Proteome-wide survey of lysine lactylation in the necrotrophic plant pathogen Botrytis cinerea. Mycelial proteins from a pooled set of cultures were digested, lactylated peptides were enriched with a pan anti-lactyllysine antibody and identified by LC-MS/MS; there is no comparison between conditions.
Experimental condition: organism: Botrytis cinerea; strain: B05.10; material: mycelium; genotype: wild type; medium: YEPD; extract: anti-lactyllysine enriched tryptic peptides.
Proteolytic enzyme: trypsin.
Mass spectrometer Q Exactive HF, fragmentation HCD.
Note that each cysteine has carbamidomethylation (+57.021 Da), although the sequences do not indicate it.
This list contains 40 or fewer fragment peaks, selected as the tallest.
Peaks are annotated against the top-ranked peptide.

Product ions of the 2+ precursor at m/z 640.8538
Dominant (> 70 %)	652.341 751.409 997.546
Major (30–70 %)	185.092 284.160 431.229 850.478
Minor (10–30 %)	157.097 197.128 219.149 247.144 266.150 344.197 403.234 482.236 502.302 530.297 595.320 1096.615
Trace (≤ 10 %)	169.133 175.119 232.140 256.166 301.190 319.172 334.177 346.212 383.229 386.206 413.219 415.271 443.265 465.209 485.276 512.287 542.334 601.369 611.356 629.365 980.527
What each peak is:
157.097: a2
169.133: internal PV-CO
175.119: y1
185.092: b2
197.128: internal PV
219.149: internal VF-CO
232.140: y2
247.144: internal VF
256.166: a3
266.150: b3-H2O
284.160: b3
319.172: y3
334.177: internal GIY
344.197: internal PVF
346.212: internal VFV
403.234: a4
413.219: b4-H2O
431.229: b4
443.265: internal PVFV
465.209: y4-NH3
482.236: y4
502.302: a5
512.287: b5-H2O
530.297: b5
542.334: internal PVFVV
595.320: y5
601.369: a6
611.356: b6-H2O
629.365: b6
652.341: y6
751.409: y7
850.478: y8
980.527: y9-NH3
997.546: y9
1096.615: y10
Putative peptide: SPVFVVGIYSGR
Certainty: very high, 99%
Next best: none
PTMs: none
Formula: C60H93N15O16
Mass error: +0.4 ppm
Matched intensity: 98%
Backbone bonds with an ion: 10 of 11
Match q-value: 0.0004
Precursor neutral mass: 1279.693 Da
Residues whose order the peaks leave open: S1-P2